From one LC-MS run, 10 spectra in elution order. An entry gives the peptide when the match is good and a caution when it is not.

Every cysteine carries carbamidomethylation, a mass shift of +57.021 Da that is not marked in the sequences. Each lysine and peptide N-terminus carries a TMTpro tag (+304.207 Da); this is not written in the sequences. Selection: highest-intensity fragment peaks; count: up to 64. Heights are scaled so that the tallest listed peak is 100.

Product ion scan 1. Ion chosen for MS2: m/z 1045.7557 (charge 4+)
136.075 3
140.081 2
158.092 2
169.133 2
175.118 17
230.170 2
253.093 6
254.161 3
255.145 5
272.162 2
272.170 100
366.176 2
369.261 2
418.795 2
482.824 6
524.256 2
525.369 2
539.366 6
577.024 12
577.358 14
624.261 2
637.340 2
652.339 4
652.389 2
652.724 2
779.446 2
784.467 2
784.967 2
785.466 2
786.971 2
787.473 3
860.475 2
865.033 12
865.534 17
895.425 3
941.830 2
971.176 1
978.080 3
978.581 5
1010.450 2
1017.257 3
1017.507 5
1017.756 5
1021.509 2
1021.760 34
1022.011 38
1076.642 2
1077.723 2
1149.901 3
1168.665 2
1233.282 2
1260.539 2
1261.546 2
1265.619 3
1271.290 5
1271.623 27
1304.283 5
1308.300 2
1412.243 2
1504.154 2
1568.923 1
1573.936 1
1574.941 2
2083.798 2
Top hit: KVQIPVSRPDPEPVS[+79.9663]DNEEDSYDEEIHDPR - 80%
Peak labels:
272.170 y2
865.534 b10++ 13C
175.118 y1
577.358 b10+++ 13C
865.033 b10++
577.024 b10+++
482.824 b3++
539.366 b4++
253.093 int(HD)
978.581 b12++ 13C
255.145 y2-NH3
652.339 int(PVSRPD)
978.080 b12++
136.075 immonium Y
895.425 y7
254.161 y2-H2O
652.724 b12+++ 13C
1261.546 y10 13C
1010.450 y8
369.261 b1++
158.092 y1-NH3
1260.539 y10
1077.723 b4
637.340 y5
418.795 b2++
524.256 y4
366.176 int(IHD)
652.389 b12+++

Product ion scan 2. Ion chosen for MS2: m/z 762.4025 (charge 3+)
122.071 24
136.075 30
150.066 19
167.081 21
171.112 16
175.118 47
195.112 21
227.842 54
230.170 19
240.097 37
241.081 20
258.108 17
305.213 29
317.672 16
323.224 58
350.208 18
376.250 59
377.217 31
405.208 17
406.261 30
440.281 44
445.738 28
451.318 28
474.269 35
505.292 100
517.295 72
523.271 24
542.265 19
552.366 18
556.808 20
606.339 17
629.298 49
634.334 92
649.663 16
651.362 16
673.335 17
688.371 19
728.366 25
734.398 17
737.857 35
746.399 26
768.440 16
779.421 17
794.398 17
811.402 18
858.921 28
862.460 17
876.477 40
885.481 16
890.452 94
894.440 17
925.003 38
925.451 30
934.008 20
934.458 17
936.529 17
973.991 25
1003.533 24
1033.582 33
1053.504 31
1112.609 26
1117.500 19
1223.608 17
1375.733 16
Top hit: TPSSS[+79.9663]PPITPPASETK - 50%; else TPSS[+79.9663]SPPITPPASETK - 25%; else TPS[+79.9663]SSPPITPPASETK - 10%
Same sequence; the site is what is uncertain.
Peak labels (first sequence):
517.295 y7++
1033.582 y7
406.261 b1
305.213 cleaved tag
451.318 y1
746.399 b5-H3PO4
552.366 y2
936.529 y6
768.440 y4

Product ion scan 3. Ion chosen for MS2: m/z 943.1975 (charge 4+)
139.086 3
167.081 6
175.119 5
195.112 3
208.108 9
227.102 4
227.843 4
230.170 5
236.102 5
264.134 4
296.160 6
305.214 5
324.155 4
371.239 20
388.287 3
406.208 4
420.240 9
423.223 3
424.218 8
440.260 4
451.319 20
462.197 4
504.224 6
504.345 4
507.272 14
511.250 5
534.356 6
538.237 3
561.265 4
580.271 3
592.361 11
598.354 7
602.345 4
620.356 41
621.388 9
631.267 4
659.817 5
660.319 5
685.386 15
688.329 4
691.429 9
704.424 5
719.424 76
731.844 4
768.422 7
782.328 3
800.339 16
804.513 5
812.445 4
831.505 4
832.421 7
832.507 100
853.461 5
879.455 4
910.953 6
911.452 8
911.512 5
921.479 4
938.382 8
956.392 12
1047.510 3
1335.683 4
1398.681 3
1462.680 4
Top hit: DSLVLPPTQSSSDSS[+79.9663]PPEVSGPSSSQM[+15.9949]SM[+15.9949]K - 35%; else DSLVLPPT[+79.9663]QSSSDSSPPEVSGPSSSQM[+15.9949]SM[+15.9949]K - 25%; else DSLVLPPTQSSSDS[+79.9663]SPPEVSGPSSSQM[+15.9949]SM[+15.9949]K - 10%; else DSLVLPPTQSS[+79.9663]SDSSPPEVSGPSSSQM[+15.9949]SM[+15.9949]K - 10%
Same sequence; the site is what is uncertain.
Peak labels (first sequence):
832.507 b5
719.424 b4
620.356 b3
451.319 y1
685.386 y3
507.272 b2
592.361 a3
621.388 y3-CH4SO
691.429 a4
420.240 b1
424.218 int(PPTQ)
768.422 y4-CH4SO
832.421 y4
598.354 y2
534.356 y2-CH4SO
296.160 int(PPT)
511.250 int(PPTQS)
804.513 a5
305.214 cleaved tag
660.319 y9++ 13C
659.817 y9++
324.155 int(PPE)
688.329 y10++
227.102 int(PE)
731.844 y11++
1462.680 y11
602.345 b3-H2O
1398.681 y11-CH4SO
195.112 int(PP)
423.223 int(PPEV)
1047.510 y6

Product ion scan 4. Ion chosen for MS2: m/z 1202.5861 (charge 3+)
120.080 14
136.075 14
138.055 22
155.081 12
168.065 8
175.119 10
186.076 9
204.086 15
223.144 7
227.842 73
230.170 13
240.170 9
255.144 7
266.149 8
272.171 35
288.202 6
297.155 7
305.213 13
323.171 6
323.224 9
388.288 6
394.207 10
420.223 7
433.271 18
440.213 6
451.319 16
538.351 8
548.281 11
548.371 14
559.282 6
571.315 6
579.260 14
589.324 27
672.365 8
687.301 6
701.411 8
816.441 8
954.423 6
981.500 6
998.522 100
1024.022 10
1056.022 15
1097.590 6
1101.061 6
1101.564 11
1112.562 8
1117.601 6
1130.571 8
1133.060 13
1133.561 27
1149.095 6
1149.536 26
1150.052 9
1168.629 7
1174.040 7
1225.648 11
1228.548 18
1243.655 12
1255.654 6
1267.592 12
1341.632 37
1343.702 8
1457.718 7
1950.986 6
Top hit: QSS[+79.9663]PSTNAALPGPPAQLM[+15.9949]DSSAVPGTALGTEPR - 70%; else QS[+79.9663]SPSTNAALPGPPAQLM[+15.9949]DSSAVPGTALGTEPR - 15%
Same sequence; the site is what is uncertain.
Peak labels (first sequence):
998.522 y10
1341.632 b10
272.171 y2
589.324 b3-H3PO4
1133.561 y23++ 13C
433.271 b1
1228.548 b9
1056.022 y21++
1133.060 y23++
305.213 cleaved tag
155.081 int(PG)
1243.655 b10-H3PO4
1101.564 y23-CH4SO++ 13C
548.281 int(PGPPAQ)
394.207 int(PPAQ)
1024.022 y21-CH4SO++
175.119 y1
1130.571 b9-H3PO4
266.149 int(PPA)
672.365 y6
255.144 y2-NH3
297.155 int(PAQ)
1457.718 y15
420.223 int(PGPPA)
1168.629 y12
1255.654 y13
687.301 b3
1101.061 y23-CH4SO++
559.282 y5
981.500 y10-NH3
323.171 int(GPPA)
1097.590 y11
954.423 b6-H2O

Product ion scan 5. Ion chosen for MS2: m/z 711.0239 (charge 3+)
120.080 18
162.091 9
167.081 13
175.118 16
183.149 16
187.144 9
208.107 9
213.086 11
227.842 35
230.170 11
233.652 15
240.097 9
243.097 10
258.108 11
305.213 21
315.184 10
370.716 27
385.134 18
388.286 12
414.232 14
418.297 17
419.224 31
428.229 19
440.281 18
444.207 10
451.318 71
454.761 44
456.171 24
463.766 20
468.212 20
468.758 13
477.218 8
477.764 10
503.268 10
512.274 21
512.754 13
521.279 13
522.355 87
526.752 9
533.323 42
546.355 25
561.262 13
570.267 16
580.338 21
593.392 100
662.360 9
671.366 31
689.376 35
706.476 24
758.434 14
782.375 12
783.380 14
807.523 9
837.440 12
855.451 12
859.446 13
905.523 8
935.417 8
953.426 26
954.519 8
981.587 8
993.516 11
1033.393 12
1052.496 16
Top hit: LDSS[+79.9663]PS[+79.9663]VSSTLAAK - 85%; else LDS[+79.9663]SPS[+79.9663]VSSTLAAK - 10%
Same sequence; the site is what is uncertain.
Bond coverage: 8 of 13
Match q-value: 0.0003
Peak labels (first sequence):
593.392 y3
522.355 y2
451.318 y1
533.323 b2
689.376 b4-H3PO4
953.426 b6-H3PO4
706.476 y4
305.213 cleaved tag
418.297 b1
1052.496 b7-H3PO4
1033.393 b6-H2O
807.523 y5
981.587 y7

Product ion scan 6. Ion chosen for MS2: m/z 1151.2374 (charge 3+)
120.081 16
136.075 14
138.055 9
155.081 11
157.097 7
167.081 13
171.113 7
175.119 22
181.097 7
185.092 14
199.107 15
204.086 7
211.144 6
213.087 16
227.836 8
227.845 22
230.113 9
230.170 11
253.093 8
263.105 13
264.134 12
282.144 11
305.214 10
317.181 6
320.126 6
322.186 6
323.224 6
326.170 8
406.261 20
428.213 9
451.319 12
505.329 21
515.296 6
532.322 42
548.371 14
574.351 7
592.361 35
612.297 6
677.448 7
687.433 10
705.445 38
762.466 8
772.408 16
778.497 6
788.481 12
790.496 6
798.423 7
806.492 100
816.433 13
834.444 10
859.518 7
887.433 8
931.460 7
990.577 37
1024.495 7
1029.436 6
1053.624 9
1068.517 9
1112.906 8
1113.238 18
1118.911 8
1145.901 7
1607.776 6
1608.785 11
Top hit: TVSLTPSPTTQVETPDLVDHDNTS[+79.9663]PLFR - 80%; else TVSLTPSPTTQVETPDLVDHDNT[+79.9663]SPLFR - 10%
Same sequence; the site is what is uncertain.
Peak labels (first sequence):
806.492 b5
532.322 y4
705.445 b4
990.577 b7
592.361 b3
175.119 y1
505.329 b2
406.261 b1
213.087 int(PD)
120.081 immonium F
199.107 int(TP)
185.092 int(PS)
816.433 y7-H3PO4
167.081 int(PS-H2O)
788.481 b5-H2O
264.134 int(PSP-H2O)
282.144 int(PSP)
1608.785 y14-H3PO4 13C
687.433 b4-H2O
305.214 cleaved tag
230.113 int(TQ)
428.213 int(PTTQ)
1068.517 y9-H3PO4
326.170 int(PDL)
253.093 int(DH)
181.097 int(TP-H2O)
931.460 y8-H3PO4
574.351 b3-H2O
171.113 int(TP-CO)
677.448 a4
157.097 int(PS-CO)
612.297 int(PSPTTQ)
1607.776 y14-H3PO4
778.497 a5
1029.436 y8
515.296 y4-NH3
322.186 y2
211.144 int(PL)

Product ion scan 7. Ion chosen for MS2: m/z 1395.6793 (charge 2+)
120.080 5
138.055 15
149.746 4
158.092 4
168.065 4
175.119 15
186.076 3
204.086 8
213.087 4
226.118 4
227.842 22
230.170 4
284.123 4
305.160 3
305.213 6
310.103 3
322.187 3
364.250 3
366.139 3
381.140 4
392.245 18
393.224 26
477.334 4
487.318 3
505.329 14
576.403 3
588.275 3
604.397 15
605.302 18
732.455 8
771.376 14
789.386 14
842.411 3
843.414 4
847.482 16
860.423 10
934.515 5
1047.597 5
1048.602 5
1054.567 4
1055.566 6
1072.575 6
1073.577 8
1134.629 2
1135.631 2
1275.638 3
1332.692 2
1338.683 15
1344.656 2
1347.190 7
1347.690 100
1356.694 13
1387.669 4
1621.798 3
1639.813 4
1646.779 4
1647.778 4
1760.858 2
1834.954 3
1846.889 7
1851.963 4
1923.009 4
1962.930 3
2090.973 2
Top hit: SLVQDSLSTNSS[+79.9663]DLVAPSPDAFR - 50%; else SLVQDSLSTNS[+79.9663]SDLVAPSPDAFR - 35%; else SLVQDSLST[+79.9663]NSSDLVAPSPDAFR - 10%
Same sequence; the site is what is uncertain.
Peak labels (first sequence):
393.224 y3
605.302 y5
392.245 b1
847.482 b5
604.397 b3
175.119 y1
505.329 b2
789.386 y7
771.376 y7-H2O
860.423 y8
1073.577 y10 13C
732.455 b4
1072.575 y10
305.213 cleaved tag
934.515 b6
1048.602 b7 13C
120.080 immonium F
1047.597 b7
477.334 a2
158.092 y1-NH3
284.123 int(PDA)
1054.567 y10-H2O
213.087 int(PD)
305.160 y2-NH3
842.411 y8-H2O
576.403 a3
322.187 y2
588.275 y5-NH3
487.318 b2-H2O
364.250 a1
1135.631 b8 13C
1134.629 b8
1332.692 b10-NH3

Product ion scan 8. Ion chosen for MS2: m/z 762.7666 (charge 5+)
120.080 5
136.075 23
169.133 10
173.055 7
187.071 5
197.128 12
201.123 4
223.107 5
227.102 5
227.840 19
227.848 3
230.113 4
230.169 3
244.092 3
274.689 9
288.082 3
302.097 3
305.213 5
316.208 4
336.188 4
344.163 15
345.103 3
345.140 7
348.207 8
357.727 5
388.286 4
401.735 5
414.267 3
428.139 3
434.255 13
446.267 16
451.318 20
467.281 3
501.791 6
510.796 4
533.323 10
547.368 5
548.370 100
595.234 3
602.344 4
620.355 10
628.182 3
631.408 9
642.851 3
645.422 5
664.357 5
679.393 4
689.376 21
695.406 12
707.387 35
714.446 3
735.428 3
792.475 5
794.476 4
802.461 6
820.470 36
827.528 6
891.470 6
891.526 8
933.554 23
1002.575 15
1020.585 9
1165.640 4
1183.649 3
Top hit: EVSSLLSYTQDLTGDGDGEDGDGSDTPVM[+15.9949]PK - 90%
Bond coverage: 13 of 30
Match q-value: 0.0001
Peak labels:
548.370 y2
820.470 b5
707.387 b4
136.075 immonium Y
933.554 b6
689.376 b4-H2O
451.318 y1
446.267 y5++
1002.575 b7-H2O
344.163 int(PVM[+15.9949])
434.255 b1
695.406 y3
197.128 int(PV)
169.133 int(PV-CO)
620.355 b3
533.323 b2
1020.585 b7
274.689 y2++
631.408 y3-CH4SO
891.526 y5
348.207 y3++
345.140 int(TQD)
173.055 int(GD)
827.528 y5-CH4SO
802.461 b5-H2O
792.475 a5
187.071 int(GE)
305.213 cleaved tag
316.208 y3-CH4SO++
201.123 int(SL)
602.344 b3-H2O
1165.640 b8-H2O
794.476 y4
679.393 a4
230.113 int(TQ)
302.097 int(DGE)
414.267 y5-CH4SO++
345.103 int(GDGD)
244.092 int(QD)
1183.649 b8
288.082 int(DGD)

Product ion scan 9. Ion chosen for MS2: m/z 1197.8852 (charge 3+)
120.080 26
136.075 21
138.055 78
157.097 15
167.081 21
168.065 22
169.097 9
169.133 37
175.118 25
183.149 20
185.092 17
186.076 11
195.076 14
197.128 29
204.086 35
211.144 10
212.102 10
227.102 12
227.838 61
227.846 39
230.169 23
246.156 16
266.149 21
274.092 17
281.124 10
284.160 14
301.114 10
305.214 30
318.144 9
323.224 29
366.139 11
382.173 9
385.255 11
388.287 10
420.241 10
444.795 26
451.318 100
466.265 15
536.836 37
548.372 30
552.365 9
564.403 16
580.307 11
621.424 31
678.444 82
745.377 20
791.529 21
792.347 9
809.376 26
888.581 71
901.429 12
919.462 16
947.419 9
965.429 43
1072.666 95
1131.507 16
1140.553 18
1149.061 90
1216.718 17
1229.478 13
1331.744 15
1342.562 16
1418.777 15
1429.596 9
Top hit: M[+15.9949]QNNSS[+79.9663]PSIS[+79.9663]PNTSFTSDGSPSPLGGIK - 30%; else M[+15.9949]QNNS[+79.9663]SPSIS[+79.9663]PNTSFTSDGSPSPLGGIK - 10%; else M[+15.9949]QNNS[+79.9663]S[+79.9663]PSISPNTSFTSDGSPSPLGGIK - 10%; else M[+15.9949]QNNSS[+79.9663]PSISPNTS[+79.9663]FTSDGSPSPLGGIK - 10%
Same sequence; the site is what is uncertain.
Peak labels (first sequence):
451.318 y1
1072.666 y8
678.444 y4
888.581 y6
536.836 y8++
621.424 y3
305.214 cleaved tag
444.795 y6++
120.080 immonium F
791.529 y5
1216.718 y10
564.403 y2
1342.562 b9-NH3
1418.777 y12
1331.744 y11
1229.478 b8-NH3
580.307 b2

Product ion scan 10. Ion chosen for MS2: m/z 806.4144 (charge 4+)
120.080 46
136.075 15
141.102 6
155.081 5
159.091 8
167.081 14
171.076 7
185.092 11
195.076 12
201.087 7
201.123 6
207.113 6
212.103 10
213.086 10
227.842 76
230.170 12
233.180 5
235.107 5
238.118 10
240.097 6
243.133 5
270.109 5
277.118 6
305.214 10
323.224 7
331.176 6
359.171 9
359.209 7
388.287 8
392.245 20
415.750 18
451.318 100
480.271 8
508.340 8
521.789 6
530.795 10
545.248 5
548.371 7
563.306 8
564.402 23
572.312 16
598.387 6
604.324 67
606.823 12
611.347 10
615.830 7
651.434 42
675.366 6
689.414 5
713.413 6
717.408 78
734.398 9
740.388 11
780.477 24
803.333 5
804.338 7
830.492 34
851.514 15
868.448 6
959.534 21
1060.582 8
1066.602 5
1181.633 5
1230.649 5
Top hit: SPDILETT[+79.9663]SFQALSPANSQAESIK - 70%; else SPDILETTS[+79.9663]FQALSPANSQAESIK - 15%; else SPDILETTSFQALS[+79.9663]PANSQAESIK - 10%; else SPDILET[+79.9663]TSFQALSPANSQAESIK - 5%
Same sequence; the site is what is uncertain.
Peak labels (first sequence):
451.318 y1
717.408 b4
604.324 b3
120.080 immonium F
651.434 y3
830.492 b5
780.477 y4
564.402 y2
959.534 b6
392.245 b1
851.514 y5
167.081 int(SP-H2O)
185.092 int(SP)
305.214 cleaved tag
213.086 int(PD)
1060.582 b7
201.087 int(AE)
201.123 int(LS)
207.113 int(SF-CO)
243.133 int(LE)
1230.649 b9-H3PO4
1066.602 y7
235.107 int(SF)
689.414 a4

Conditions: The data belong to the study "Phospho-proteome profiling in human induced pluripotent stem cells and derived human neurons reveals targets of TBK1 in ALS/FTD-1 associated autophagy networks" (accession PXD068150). Sample from Homo sapiens. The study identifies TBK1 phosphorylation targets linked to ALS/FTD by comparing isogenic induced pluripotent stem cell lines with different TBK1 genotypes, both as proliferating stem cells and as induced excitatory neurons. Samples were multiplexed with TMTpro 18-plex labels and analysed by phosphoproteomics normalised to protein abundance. Cell pellets lysed in guanidine HCl, reduced, alkylated, LysC/trypsin digested, TMTpro 18-plex labelled and pooled; TiO2 phosphopeptide enrichment with flow-through kept; high-pH reversed-phase fractionation; Orbitrap LC-MS/MS with HCD MS2. Conditions of this sample: method: TMTpro 18-plex, Orbitrap HCD MS2. The digestion used trypsin. How were the ions fragmented? By HCD.